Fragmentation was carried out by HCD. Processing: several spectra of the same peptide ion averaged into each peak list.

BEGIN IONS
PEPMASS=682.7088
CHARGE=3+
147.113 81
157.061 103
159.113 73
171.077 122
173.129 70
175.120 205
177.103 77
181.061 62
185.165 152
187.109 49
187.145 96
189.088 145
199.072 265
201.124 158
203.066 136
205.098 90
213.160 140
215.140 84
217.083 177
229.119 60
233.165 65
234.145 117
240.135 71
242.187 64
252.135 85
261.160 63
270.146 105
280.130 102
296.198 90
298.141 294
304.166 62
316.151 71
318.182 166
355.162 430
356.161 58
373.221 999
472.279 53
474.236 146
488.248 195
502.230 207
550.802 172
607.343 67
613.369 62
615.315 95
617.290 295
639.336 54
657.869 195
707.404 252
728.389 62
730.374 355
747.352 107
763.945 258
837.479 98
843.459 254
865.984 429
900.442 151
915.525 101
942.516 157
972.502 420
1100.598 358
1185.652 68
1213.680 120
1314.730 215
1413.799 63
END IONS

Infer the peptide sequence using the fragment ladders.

A precursor at m/z 682.7088 with charge 3+ means a neutral mass of 2045.105 Da.

Here is the y series, read from the C-terminus and starting from water plus a proton (19.018):
y1 175.120: +156.102 = R
y3 373.221: +198.101 = possibly P + T (order not shown)
y4 488.248: +115.027 = D
y5 617.290: +129.042 = E
y6 730.374: +113.084 = L/I
y7 843.459: +113.085 = L/I
y8 972.502: +129.043 = E
y9 1100.598: +128.096 = K
y10 1213.680: +113.082 = L/I
y11 1314.730: +101.050 = T
y12 1413.799: +99.069 = V
The last y ion falls 632.31 short of MH+, which corresponds to an unread stretch

b series, N-terminal residue first, counted from a proton (1.007):
b2 217.083: +216.076 = possibly C + L/I, or D + T, or E + S (order not shown)
b3 316.151: +99.068 = V

Between the cleavages of b 316.151 and y 1413.799, by the precursor mass: 317.17 = an unread stretch

These singly charged ions give only part of the sequence: [216.076 Da]V[317.17 Da]VTLKELLED[198.101 Da]R. L stands for leucine or isoleucine, which have the same mass.

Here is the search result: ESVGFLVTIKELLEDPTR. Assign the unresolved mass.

216.076 = ES (calculated 216.075)
317.17 = GFL (calculated 317.174)
198.101 = PT (calculated 198.100)
Whole peptide: calculated 2045.104 Da, measured 2045.105.

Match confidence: secure, 99%
Peak assignments: 159.113 (internal SV-CO) | 173.129 (internal VT-CO) | 175.120 (y1+) | 177.103 (internal GF-CO) | 185.165 (internal LV-CO) | 187.109 (internal SV) | 187.145 (internal TI-CO) | 189.088 (a2+) | 199.072 (b2-H2O+) | 201.124 (internal VT) | 205.098 (internal GF) | 213.160 (internal LV) | 215.140 (internal TI) | 217.083 (b2+) | 233.165 (internal FL-CO) | 242.187 (internal IK) | 261.160 (internal FL) | 298.141 (b3-H2O+) | 304.166 (internal VGF) | 316.151 (b3+) | 318.182 (internal GFL) | 355.162 (b4-H2O+) | 356.161 (b4-H2O+ isotope) | 373.221 (y3+) | 472.279 (internal TIKE) | 488.248 (y4+) | 502.230 (b5-H2O+) | 550.802 (y9++) | 607.343 (y10++) | 615.315 (b6-H2O+) | 617.290 (y5+) | 657.869 (y11++) | 707.404 (y12++) | 730.374 (y6+) | 763.945 (y13++) | 843.459 (y7+) | 865.984 (y15++) | 915.525 (y16++) | 972.502 (y8+) | 1100.598 (y9+) | 1185.652 (b11-H2O+) | 1213.680 (y10+) | 1314.730 (y11+) | 1413.799 (y12+)